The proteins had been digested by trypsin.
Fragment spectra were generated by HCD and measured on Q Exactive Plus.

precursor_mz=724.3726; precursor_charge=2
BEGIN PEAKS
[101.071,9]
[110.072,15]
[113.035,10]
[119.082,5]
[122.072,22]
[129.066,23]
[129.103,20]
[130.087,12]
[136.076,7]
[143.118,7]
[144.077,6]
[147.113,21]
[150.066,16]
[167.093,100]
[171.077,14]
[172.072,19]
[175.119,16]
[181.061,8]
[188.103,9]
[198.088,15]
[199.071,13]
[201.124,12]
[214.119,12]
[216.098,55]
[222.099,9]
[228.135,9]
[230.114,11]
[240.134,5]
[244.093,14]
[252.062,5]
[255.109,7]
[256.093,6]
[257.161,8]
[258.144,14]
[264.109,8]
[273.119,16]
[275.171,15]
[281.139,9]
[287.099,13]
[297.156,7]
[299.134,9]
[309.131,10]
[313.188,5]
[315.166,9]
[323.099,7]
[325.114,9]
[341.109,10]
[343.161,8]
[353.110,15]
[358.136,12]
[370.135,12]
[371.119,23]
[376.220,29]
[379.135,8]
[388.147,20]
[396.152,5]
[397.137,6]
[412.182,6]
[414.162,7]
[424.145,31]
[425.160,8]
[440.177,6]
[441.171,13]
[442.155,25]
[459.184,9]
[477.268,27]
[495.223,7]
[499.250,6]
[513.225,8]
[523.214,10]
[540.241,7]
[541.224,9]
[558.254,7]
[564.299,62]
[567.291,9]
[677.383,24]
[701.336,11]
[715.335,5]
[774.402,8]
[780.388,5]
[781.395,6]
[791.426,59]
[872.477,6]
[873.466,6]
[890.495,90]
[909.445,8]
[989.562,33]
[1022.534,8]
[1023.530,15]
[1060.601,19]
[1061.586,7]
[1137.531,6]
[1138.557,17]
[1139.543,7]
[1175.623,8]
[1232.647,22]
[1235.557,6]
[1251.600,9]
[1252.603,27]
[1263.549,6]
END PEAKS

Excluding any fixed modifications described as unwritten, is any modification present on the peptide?
No, there is none to report.

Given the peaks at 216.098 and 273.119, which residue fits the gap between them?
The match is glycine (G): gap 57.021, residue mass 57.021.

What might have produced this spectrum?
TNGDAVVNISTTQK, probability 99%

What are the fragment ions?
mz,ion
890.495,y8
564.299,y5
791.426,y7
216.098,b2
989.562,y9
376.220,y3
477.268,y4
442.155,b5-NH3
677.383,y6
371.119,b4-NH3
1232.647,y12
147.113,y1
388.147,b4
129.103,y1-H2O
1060.601,y10
172.072,internal NG
273.119,b3
275.171,y2
198.088,b2-H2O
244.093,internal GDA
258.144,y2-NH3
199.071,b2-NH3
287.099,internal NGD
441.171,b5-H2O
358.136,internal NGDA
130.087,y1-NH3
201.124,internal IS
370.135,b4-H2O
214.119,internal VN
230.114,internal TQ
101.071,imm Q
459.184,b5
315.166,internal NIS
228.135,internal NI
541.224,b6-NH3
188.103,a2
257.161,y2-H2O
774.402,y7-NH3
343.161,internal GDAV
1175.623,y11
297.156,internal NIS-H2O
255.109,b3-H2O
540.241,b6-H2O
558.254,b6
256.093,b3-NH3
872.477,y8-H2O
873.466,y8-NH3
144.077,internal NG-CO
313.188,internal VVN

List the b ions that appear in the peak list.
b2, b3, b4, b5 and b6.

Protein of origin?
Probable periplasmic serine endoprotease DegP-like (A1353_19990, A0A177M2Z1, Methylomonas methanica), residues 32 to 45 (other genes whose proteins hold it: 5).

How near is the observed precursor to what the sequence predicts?
theoretical_mz=724.3730; error=-0.5 ppm.

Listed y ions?
y1, y2, y3, y4, y5, y6, y7, y8, y9, y10, y11 and y12.